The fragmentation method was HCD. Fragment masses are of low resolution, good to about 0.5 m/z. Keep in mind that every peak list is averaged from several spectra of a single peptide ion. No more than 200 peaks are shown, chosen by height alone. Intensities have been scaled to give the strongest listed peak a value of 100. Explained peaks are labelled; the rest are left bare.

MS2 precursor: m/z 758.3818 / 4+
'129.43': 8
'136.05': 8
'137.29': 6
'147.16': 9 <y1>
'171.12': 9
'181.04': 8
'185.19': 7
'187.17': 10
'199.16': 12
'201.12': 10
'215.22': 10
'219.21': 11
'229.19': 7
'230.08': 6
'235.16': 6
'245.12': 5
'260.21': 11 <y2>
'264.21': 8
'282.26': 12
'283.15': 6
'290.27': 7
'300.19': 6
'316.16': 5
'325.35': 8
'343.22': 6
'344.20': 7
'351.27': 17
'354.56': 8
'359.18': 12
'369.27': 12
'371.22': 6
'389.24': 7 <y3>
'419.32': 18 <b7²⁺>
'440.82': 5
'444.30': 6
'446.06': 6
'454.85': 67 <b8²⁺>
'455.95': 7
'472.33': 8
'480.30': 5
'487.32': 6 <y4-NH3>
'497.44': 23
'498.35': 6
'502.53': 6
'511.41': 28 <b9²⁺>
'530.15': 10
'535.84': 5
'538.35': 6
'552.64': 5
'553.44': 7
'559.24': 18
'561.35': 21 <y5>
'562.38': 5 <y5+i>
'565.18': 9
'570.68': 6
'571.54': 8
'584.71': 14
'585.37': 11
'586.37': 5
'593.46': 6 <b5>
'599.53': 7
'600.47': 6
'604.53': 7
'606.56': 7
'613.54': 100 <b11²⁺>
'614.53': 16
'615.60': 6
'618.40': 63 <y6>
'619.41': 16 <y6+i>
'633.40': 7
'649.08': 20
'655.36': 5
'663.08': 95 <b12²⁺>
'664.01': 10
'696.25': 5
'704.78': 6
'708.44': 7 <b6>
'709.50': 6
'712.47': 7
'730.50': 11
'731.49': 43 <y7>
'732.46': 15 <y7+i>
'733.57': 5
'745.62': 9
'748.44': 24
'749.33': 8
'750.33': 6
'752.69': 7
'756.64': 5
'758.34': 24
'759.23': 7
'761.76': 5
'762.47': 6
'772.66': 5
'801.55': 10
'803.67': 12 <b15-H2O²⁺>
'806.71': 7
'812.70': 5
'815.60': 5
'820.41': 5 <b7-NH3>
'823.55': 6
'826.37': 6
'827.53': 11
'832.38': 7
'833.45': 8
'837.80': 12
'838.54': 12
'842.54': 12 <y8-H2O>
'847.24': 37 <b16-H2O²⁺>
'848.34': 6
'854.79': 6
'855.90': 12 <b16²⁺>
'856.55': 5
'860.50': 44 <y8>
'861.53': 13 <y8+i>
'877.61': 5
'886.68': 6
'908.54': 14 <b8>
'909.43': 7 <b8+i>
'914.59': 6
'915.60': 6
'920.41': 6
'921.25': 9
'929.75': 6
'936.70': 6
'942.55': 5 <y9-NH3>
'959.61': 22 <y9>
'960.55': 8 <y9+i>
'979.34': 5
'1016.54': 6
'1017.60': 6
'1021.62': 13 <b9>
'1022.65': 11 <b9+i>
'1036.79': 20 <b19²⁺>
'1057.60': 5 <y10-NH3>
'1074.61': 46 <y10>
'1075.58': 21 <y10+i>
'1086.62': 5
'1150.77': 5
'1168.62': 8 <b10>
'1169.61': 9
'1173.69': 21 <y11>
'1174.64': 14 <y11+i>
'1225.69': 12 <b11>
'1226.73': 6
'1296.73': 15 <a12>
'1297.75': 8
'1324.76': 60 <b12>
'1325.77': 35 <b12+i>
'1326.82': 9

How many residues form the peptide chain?
The peptide is 28 residues long.

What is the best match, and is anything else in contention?
* IRDAHDEAIFGVPTTSFVDVEIGGDELK - almost certain, 99%

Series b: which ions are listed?
b5, b6, b7, b8, b9, b10, b11, b12, b16 and b19.